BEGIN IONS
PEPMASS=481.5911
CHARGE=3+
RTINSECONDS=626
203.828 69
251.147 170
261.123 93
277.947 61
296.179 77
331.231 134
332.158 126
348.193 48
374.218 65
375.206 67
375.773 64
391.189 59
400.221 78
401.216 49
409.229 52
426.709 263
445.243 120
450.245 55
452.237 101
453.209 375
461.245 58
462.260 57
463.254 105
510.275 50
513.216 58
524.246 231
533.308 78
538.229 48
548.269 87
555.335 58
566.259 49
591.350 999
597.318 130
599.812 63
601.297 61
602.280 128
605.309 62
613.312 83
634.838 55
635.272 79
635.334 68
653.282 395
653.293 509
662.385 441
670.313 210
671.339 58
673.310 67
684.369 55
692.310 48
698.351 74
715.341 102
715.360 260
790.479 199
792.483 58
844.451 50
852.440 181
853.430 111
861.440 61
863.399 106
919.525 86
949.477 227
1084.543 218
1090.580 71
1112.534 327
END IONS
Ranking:
#1 HLSDAEKAPYIAK (0.99)
Precursor mass error: -3.5 ppm; Intensity explained: 57%; Bonds covered: 9 of 12; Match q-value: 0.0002; Neutral mass: 1441.751 Da; Residues whose order the peaks leave open: H1-L2, S3-D4, A12-K13
Interpreted peaks: b2 251.15; int. PY 261.12; y5++ 296.18; y3 331.23; int. APY 332.16; int. YIA 348.19; b7++ 391.19; int. AEKA 400.22; b8++ 426.71; int. APYI 445.24; b4 453.21; b5 524.25; y5 591.35; b11++ 613.31; b6-H2O 635.27; b6 653.29; y6 662.39; y7 790.48; y8 919.53; b9 949.48; a10 1084.54; b10 1112.53

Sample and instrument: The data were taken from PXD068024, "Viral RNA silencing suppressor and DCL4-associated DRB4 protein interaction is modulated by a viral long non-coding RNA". The origin of the sample is Nicotiana benthamiana. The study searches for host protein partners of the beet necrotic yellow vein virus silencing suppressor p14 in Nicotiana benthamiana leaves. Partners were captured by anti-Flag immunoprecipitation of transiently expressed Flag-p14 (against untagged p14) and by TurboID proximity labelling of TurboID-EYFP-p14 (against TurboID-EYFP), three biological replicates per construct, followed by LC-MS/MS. Agroinfiltrated leaves; biotin 200 µM for 6 h; RIPA lysis, desalting, streptavidin bead enrichment, on-bead trypsin digestion; nanoElute 2 with timsTOF Pro 2, DDA. Anti-Flag immunoprecipitation runs on Q Exactive Plus. Sample details: material: leaf; treatment: TurboID-EYFP-p14 (bait); extract: streptavidin enrichment of biotinylated proteins; dose: 200 µM biotin; time: 40 h post-infiltration plus 6 h biotin; method: timsTOF Pro 2, DDA. Cleaved with trypsin.